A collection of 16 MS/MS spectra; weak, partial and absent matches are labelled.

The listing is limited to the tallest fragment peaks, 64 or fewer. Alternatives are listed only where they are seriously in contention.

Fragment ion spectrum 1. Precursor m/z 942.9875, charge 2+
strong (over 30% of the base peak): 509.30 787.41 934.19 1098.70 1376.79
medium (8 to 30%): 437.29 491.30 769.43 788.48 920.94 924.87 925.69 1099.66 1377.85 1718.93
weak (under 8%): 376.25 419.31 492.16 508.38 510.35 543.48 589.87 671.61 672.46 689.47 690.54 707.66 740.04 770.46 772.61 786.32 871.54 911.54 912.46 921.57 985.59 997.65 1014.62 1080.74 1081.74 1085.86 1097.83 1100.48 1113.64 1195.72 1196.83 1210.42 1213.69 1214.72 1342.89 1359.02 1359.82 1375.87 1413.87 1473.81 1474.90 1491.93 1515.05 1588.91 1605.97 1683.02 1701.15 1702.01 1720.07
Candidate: R(+10)LNDYDLNVTQATVSR(+10) (0.99)
Bond coverage: 11 of 15; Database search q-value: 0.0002; Source protein: Arginine repressor (argR, A6QH66); Position in protein: 29-44; Order not fixed by the main ion series: T10-Q11, T13-R16
Fragment ions: b3-H2O at 376.25, b4-H2O at 491.30, b4-H2O iso1 at 492.16, b4 at 509.30, b4 iso1 at 510.35, y5 at 543.48, b5 at 672.46, b6-H2O at 769.43, y7 at 772.61, b6 at 787.41, b6 iso1 at 788.48, y8 at 871.54, precursor-H2O^2 at 934.19, y9 at 985.59, b8-NH3 at 997.65, b8 at 1014.62, y10-H2O at 1080.74, y10-NH3 at 1081.74, y10 at 1098.70, y10 iso1 at 1099.66, b9 at 1113.64, y11-H2O at 1195.72, y11 at 1213.69, y12 at 1376.79, y12 iso1 at 1377.85, b12 at 1413.87, y13-H2O at 1473.81, y13 at 1491.93, y14-NH3 at 1588.91, y14 at 1605.97, b15-H2O at 1683.02, y15 at 1718.93, y15 iso1 at 1720.07

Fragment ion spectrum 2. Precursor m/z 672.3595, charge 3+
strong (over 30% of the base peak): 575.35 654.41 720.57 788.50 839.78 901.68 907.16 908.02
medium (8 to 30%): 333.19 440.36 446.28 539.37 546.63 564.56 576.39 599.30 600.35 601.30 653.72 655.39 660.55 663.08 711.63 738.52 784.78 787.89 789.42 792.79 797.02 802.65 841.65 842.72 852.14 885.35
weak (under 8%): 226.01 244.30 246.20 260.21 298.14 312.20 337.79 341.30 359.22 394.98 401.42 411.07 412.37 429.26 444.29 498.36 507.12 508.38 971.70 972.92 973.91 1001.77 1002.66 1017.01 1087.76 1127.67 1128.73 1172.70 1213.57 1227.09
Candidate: KVLVVTEN(deam)EDVNVELSAR (0.55) / KVLVVTENEDVN(deam)VELSAR (0.25) / KVLVVTENEDVNVELSAR picked at isotope +1 (0.10)
Source protein: Large ribosomal subunit protein uL4 (rplD, A6QJ91); Position in protein: 151-168
Fragment ions (first sequence): y2 at 246.20, y3 at 333.19, y6^2 at 337.79, b3 at 341.30, y7^2 at 394.98, a4 at 412.37, y4-NH3 at 429.26, b4 at 440.36, y8^2 at 444.29, y4 at 446.28, b9-H2O^2 at 498.36, b5 at 539.37, y5 at 575.35, y5 iso1 at 576.39, b13^2 at 720.57, y7 or y14^2 at 788.50, b16^2 or y16-H2O^2 at 885.35

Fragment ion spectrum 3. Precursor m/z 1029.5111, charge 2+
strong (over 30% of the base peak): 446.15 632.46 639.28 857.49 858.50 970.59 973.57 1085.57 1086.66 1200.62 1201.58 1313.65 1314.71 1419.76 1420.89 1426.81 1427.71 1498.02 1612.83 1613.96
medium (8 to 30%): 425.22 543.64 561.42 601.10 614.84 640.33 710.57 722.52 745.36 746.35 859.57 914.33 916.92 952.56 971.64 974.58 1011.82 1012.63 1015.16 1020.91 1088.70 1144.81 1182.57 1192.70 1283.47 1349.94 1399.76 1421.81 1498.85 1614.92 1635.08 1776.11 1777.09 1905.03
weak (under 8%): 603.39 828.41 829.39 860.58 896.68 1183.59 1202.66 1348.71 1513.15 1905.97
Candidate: R(+10)EEVDAFLDDIIADYQK(+8) (0.99)
Bond coverage: 11 of 16; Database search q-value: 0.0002; Source protein: Cell cycle protein GpsB (gpsB, A6QGZ6); Position in protein: 28-44; Order not fixed by the main ion series: R1-E3, V4-D5, Y15-K17
Fragment ions: b3 at 425.22, y3 at 446.15, y4 at 561.42, b10^2 or y10^2 at 601.10, y5 at 632.46, b5 at 639.28, b5 iso1 at 640.33, y12^2 or b6 at 710.57, y6 at 745.36, y6 iso1 at 746.35, b7 at 857.49, y7 at 858.50, y7 iso1 at 859.57, b8-H2O at 952.56, b8 at 970.59, b8 iso1 at 971.64, y8 at 973.57, y8 iso1 at 974.58, b9 at 1085.57, b9 iso1 at 1086.66, y9 at 1088.70, b10-H2O at 1182.57, b10 at 1200.62, b11 at 1313.65, b11 iso1 at 1314.71, y11 at 1348.71, y12 at 1419.76, b12 at 1426.81, b14 at 1612.83, b14 iso1 at 1613.96

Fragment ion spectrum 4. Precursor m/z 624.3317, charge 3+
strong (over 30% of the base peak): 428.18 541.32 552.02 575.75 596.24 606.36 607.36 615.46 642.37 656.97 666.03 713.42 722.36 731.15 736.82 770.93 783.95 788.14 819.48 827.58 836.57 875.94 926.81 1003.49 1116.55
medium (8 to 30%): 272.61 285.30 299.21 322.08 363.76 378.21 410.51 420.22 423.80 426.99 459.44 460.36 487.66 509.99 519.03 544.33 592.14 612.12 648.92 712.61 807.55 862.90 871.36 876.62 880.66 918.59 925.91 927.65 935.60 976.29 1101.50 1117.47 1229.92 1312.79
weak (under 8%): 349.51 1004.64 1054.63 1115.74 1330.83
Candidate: GAALDELFDAILTLENR(+10) (0.99)
Bond coverage: 7 of 16; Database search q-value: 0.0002; Source protein: Uncharacterized protein (NWMN_1845, A0A0H3K9F0); Position in protein: 8-24; Order not fixed by the main ion series: G1-A3, L4-F8, D9-A10, L14-E15, N16-R17
Fragment ions: y2 at 299.21, y6^2 at 378.21, y3 or b5 at 428.18, y9-H2O^2 at 519.03, y4 at 541.32, b12-H2O^2 at 606.36, b12^2 at 615.46, y5 at 642.37, y11-H2O^2 at 648.92, b13-H2O^2 at 656.97, b13^2 at 666.03, b14-H2O^2 or y12-H2O^2 at 713.42, y12^2 or b14^2 at 722.36, y14^2 at 836.57, b10 at 1003.49, b10 iso1 at 1004.64, y9 at 1054.63, b11 at 1116.55, b11 iso1 at 1117.47, b13 at 1330.83

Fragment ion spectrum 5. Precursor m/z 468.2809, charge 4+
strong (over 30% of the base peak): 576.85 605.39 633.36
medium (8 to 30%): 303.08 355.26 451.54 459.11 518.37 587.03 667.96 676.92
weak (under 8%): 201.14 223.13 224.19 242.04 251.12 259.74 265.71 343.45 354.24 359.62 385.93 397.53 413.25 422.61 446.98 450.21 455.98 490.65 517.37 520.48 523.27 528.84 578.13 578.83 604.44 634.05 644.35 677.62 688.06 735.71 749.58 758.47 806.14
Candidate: LK(+8)EVPVHVELISYISK(+8) (0.90)
Bond coverage: 6 of 15; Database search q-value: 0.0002; Source protein: Uncharacterized protein (NWMN_0647, A0A0H3K6N5); Position in protein: 82-97; Order not fixed by the main ion series: L1-V8, I14-K16
Fragment ions: y4^2 at 259.74, y5^2 at 303.08, y3 at 355.26, b8^2 at 455.98, y12-H2O^3 at 459.11, y4 at 518.37, b9^2 at 520.48, b10^2 at 576.85, y5 at 605.39, b11^2 at 633.36, b12-H2O^2 at 667.96, b12^2 at 676.92, b13^2 at 758.47

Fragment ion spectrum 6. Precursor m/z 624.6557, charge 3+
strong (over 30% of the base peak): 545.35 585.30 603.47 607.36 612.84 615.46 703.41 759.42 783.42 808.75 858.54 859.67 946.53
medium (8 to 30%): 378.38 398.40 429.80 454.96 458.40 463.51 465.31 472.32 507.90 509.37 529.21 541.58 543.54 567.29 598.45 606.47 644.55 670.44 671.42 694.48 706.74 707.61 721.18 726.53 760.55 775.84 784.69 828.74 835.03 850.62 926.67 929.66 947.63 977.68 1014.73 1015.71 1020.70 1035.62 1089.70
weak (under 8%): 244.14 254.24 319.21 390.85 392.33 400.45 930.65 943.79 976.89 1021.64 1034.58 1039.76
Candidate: K(+8)YLQEIC(cam)AVDQDFVK(+8) (0.99)
Bond coverage: 9 of 14; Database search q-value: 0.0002; Source protein: Elongation factor Ts (tsf, A6QGF7); Position in protein: 234-248; Order not fixed by the main ion series: K1-Q4, Q11-F13
Fragment ions: y2 at 254.24, b6^2 at 392.33, y7^2 at 429.80, b7-H2O^2 at 463.51, y8^2 at 465.31, b7^2 at 472.32, b8^2 at 507.90, b4 at 541.58, y9^2 at 545.35, y5 at 644.55, b5 at 670.44, y6 at 759.42, y6 iso1 at 760.55, b6 at 783.42, b14-H2O^2 at 850.62, y7 at 858.54, b14^2 at 859.67, y8 at 929.66, y8 iso1 at 930.65, b7 at 943.79, b8 at 1014.73, b8 iso1 at 1015.71, y9 at 1089.70

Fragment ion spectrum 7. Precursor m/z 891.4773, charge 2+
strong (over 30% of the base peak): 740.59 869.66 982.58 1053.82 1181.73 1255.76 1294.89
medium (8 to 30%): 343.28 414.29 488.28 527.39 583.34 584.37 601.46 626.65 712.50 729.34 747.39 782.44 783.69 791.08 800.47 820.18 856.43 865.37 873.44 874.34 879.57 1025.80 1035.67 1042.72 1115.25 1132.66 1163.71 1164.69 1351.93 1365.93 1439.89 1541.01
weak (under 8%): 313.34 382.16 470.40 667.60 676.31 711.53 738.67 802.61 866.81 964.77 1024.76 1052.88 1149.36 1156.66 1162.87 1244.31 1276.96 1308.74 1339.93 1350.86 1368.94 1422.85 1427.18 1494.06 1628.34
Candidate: SNSQAIQAIENVLATSK(+8) (0.99)
Bond coverage: 14 of 16; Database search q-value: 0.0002; Source protein: Pyridoxamine 5'-phosphate oxidase N-terminal domain-containing protein (NWMN_2282, A0A0H3KET0); Position in protein: 2-18; Order not fixed by the main ion series: S1-N2, S16-K17
Fragment ions: y3 at 343.28, y4 at 414.29, b5-H2O at 470.40, b5 at 488.28, y5 at 527.39, b6-H2O at 583.34, b6-NH3 at 584.37, b6 at 601.46, y6 at 626.65, b7-H2O at 711.53, b7-NH3 at 712.50, b7 at 729.34, y14-H2O^2 at 738.67, y7 at 740.59, b8-H2O at 782.44, y15^2 at 791.08, b8 at 800.47, y8 at 869.66, y9-H2O at 964.77, y9 at 982.58, b10-H2O at 1024.76, y10-H2O at 1035.67, b10 at 1042.72, y10 at 1053.82, b11 at 1156.66, y11-H2O at 1163.71, y11-NH3 at 1164.69, y11 at 1181.73, b12 at 1255.76, y12-H2O at 1276.96, y12 at 1294.89, b13-H2O at 1350.86, b13-NH3 at 1351.93, y13 at 1365.93, b13 at 1368.94, b14-NH3 at 1422.85, b14 at 1439.89, y14 at 1494.06, b15 at 1541.01

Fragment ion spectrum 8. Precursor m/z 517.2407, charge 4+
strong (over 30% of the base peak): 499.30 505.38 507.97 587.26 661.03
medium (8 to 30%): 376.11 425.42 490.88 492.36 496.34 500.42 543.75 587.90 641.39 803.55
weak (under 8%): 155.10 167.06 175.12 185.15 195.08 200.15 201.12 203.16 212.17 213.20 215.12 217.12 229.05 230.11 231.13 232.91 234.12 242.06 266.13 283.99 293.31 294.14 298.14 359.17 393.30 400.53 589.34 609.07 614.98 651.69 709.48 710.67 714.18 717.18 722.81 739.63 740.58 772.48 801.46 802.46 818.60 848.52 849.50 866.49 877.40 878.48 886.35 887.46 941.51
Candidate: no reliable match

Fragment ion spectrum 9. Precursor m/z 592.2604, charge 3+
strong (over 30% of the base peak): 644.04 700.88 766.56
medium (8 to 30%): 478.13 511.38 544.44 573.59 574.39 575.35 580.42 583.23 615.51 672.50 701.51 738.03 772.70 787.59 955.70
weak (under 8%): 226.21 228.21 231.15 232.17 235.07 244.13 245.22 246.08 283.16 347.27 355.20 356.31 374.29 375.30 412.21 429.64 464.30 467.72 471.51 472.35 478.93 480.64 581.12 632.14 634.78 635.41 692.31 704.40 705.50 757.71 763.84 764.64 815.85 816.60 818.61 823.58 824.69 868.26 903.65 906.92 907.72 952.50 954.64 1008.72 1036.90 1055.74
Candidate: GSVMNPNDHPH(cam)GGGEGR (0.30) / none of these (0.70)
Fragment ions: b3-H2O at 226.21, y2 at 232.17, y8^2 at 412.21, y9^2 at 480.64, y14^3 at 511.38, y15^3 at 544.44, y16^3 at 573.59, y12^2 at 644.04, y13^2 at 700.88, y14^2 at 766.56, b15^2 at 772.70, y15^2 at 815.85, y8 at 823.58, y8 iso1 at 824.69

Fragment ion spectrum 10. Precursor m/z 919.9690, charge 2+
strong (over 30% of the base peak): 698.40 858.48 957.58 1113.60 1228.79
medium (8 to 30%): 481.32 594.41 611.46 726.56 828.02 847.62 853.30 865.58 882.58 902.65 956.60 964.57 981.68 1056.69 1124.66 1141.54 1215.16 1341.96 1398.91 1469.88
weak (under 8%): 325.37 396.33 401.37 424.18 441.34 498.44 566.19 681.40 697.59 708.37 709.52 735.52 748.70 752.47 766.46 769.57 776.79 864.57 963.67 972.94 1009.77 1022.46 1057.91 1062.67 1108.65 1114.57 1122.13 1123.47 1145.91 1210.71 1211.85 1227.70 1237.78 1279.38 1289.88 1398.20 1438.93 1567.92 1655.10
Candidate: LANAAGLDGVVC(cam)SPLESR(+10) (0.99)
Bond coverage: 12 of 17; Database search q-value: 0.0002; Source protein: Orotidine 5'-phosphate decarboxylase (pyrF, A6QGA5); Position in protein: 144-161; Order not fixed by the main ion series: L1-A2, N3-A4, S13-L15, S17-R18
Fragment ions: y3 at 401.37, b5 at 441.34, b6-NH3 at 481.32, b6 at 498.44, b7-NH3 or y5-NH3 at 594.41, y5 or b7 at 611.46, y6-NH3 at 681.40, y6 at 698.40, b8-H2O at 708.37, b8-NH3 at 709.52, b8 at 726.56, y14^2 at 735.52, b9-NH3 at 766.46, y16^2 at 828.02, y7 at 858.48, b10-H2O at 864.57, b10-NH3 at 865.58, b10 at 882.58, y8 at 957.58, b11-H2O at 963.67, b11-NH3 at 964.57, b11 at 981.68, y9 at 1056.69, y10 at 1113.60, y10 iso1 at 1114.57, b12-NH3 at 1124.66, y11 at 1228.79, y12 at 1341.96, y13 at 1398.91, b15 at 1438.93, y14 at 1469.88, b16 at 1567.92

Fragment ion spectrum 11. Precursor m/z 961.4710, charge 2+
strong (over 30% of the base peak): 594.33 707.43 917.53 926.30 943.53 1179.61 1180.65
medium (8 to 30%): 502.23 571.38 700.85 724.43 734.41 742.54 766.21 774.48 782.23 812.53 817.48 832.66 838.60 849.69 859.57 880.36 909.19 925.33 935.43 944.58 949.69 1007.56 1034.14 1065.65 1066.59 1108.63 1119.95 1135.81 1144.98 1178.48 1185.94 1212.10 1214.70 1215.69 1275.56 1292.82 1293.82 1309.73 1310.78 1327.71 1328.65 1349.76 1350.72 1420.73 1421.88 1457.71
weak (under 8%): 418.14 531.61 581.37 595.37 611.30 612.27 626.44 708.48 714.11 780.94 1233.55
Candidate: DLGSQAGINMN(deam)IIGNEFK (0.60) / DLGSQAGINMNIIGN(deam)EFK (0.20) / DLGSQAGIN(deam)MNIIGNEFK (0.05) / none of these (0.15)
Source protein: Rhamnogalacturonase A/B/Epimerase-like pectate lyase domain-containing protein (NWMN_1855, A0A0H3KHK9); Position in protein: 284-301
Fragment ions (first sequence): y5 at 594.33, y5 iso1 at 595.37, b7-H2O at 611.30, y6 at 707.43, y6 iso1 at 708.48, b8-H2O at 724.43, b8 at 742.54, y8-H2O at 917.53, y8 at 935.43, y9 at 1066.59, y10 at 1180.65, b13-H2O at 1310.78, y12 at 1350.72, y13 at 1421.88

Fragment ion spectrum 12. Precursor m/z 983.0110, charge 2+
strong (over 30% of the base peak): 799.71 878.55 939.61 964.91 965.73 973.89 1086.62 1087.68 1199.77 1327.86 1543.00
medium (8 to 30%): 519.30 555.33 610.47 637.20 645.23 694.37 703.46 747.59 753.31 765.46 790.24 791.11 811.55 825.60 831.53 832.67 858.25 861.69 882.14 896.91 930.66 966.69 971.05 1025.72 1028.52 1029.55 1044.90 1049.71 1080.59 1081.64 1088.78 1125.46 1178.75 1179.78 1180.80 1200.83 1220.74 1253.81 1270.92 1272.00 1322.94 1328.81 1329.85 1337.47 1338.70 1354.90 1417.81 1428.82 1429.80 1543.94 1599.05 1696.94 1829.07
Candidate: K(+8)DAVNTGAIFNDTNEVLK(+8) (0.90)
Bond coverage: 8 of 17; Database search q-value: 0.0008; Source protein: DNA-directed RNA polymerase (CV021_13805, A0A7Z1MZ30); Position in protein: 200-217; Order not fixed by the main ion series: D2-N5, N11-T13, N14-K18
Fragment ions: b5-NH3 at 519.30, y5 at 610.47, b7 at 694.37, b8-H2O at 747.59, b8 at 765.46, b9 at 878.55, precursor-H2O^2 at 973.89, b10 at 1025.72, y9 at 1087.68, y9 iso1 at 1088.78, y11-H2O at 1253.81, y12 at 1328.81, y12 iso1 at 1329.85, y13 at 1429.80, y16-NH3 at 1696.94, y17 at 1829.07

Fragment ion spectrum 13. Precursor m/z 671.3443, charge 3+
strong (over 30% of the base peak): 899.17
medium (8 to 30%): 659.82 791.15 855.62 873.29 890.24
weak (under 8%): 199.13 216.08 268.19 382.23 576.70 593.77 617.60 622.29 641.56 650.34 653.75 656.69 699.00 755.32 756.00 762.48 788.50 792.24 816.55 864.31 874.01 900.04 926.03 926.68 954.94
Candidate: SQSEALDELDK(+8)LGFTTNK(+8) (0.90)
Bond coverage: 7 of 17; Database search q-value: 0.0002; Source protein: DNA ligase (ligA, A6QID2); Position in protein: 231-248; Order not fixed by the main ion series: S1-Q2, E8-K11, L12-K18
Fragment ions: b2 at 216.08, y11^2 at 641.56, y12^2 at 699.00, y13^2 at 755.32, b14-H2O^2 at 762.48, y7 at 788.50, y14^2 at 791.15, y15^2 at 855.62, y16-H2O^2 at 890.24, y16^2 at 899.17

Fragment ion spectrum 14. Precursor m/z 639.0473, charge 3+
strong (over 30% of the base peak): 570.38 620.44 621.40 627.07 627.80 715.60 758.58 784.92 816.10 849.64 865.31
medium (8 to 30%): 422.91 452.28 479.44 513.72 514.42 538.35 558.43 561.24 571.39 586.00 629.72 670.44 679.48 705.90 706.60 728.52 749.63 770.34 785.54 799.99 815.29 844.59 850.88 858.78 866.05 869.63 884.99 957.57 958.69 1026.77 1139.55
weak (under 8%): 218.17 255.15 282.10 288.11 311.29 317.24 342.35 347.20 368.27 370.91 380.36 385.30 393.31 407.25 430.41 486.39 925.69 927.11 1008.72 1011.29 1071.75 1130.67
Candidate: (+26)-AYTAQIAVLSILSQIVAK (0.80) / none of these (0.20)
Fragment ions: y2 at 218.17, y3 at 317.24, b8^2 at 422.91, y4 at 430.41, b9^2 at 479.44, y5 at 558.43, b5 at 561.24, b11-H2O^2 at 570.38, y11^2 at 586.00, y12^2 at 621.40, b12-H2O^2 at 627.07, b13-H2O^2 at 670.44, b13^2 at 679.48, b7-NH3 at 728.52, y7 at 758.58, b15^2 at 799.99, b8 at 844.59, b16^2 at 849.64, b17^2 at 884.99, b9 at 957.57, y9 at 958.69, y10 at 1071.75

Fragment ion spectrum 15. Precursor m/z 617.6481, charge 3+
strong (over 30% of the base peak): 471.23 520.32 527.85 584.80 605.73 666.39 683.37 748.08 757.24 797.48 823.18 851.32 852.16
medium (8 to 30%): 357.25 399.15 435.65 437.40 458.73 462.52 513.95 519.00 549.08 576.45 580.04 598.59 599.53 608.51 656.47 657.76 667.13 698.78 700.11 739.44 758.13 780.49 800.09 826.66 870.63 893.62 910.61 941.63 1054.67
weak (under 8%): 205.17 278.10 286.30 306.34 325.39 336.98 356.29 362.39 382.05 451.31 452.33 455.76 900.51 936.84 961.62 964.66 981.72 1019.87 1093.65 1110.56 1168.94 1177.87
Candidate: YNR(+10)PSIEALNYYATR(+10) (0.99)
Bond coverage: 9 of 14; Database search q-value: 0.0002; Source protein: N-acetyltransferase family protein (NWMN_2596, A0A0H3KAT2); Position in protein: 17-31; Order not fixed by the main ion series: Y1-N2, R3-I6, T14-R15
Fragment ions: b2 at 278.10, y2 at 286.30, y3 at 357.25, y6^2 at 399.15, b7^2 at 435.65, y7^2 at 455.76, b8-H2O^2 at 462.52, b8^2 at 471.23, b9-H2O^2 at 519.00, y4 at 520.32, b9^2 at 527.85, b10^2 at 584.80, b11^2 at 666.39, y5 at 683.37, b12^2 at 748.08, y6-NH3 at 780.49, y6 at 797.48, y7 at 910.61, b8 at 941.63, b9 at 1054.67, y9-NH3 at 1093.65, y9 at 1110.56

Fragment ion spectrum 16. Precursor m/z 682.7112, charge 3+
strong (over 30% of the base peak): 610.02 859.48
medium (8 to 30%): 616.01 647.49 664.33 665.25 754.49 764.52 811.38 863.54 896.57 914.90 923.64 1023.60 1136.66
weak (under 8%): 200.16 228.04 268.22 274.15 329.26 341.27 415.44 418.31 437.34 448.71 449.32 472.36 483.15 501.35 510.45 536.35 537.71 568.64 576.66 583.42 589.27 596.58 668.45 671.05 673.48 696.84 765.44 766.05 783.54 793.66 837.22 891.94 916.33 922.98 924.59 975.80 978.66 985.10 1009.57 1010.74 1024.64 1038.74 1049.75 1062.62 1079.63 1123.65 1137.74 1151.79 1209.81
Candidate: TVQPIDVDTIVASVEK(+8)TGR(+10) (0.75) / none of these (0.25)
Fragment ions: b3 at 329.26, y17-H2O^3 at 610.02, y17^3 at 616.01, y12^2 at 647.49, y13^2 at 696.84, y14^2 at 754.49, y15^2 at 811.38, y16^2 at 859.48, y17-H2O^2 or y17-NH3^2 at 914.90, y17^2 at 923.64

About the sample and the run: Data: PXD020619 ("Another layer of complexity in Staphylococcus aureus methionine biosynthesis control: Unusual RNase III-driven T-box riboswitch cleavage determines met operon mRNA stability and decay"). The sample was obtained from Staphylococcus aureus subsp. aureus str. Newman. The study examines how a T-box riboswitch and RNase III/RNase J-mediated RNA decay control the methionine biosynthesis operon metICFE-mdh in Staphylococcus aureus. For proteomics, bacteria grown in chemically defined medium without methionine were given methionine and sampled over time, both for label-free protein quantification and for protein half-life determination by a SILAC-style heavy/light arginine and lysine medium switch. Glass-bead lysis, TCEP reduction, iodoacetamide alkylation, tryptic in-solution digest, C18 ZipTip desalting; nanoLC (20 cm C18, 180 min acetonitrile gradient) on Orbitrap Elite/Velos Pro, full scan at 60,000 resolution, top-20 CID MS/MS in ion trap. Digestion: trypsin. Fragment masses are of low resolution, good to about 0.5 m/z.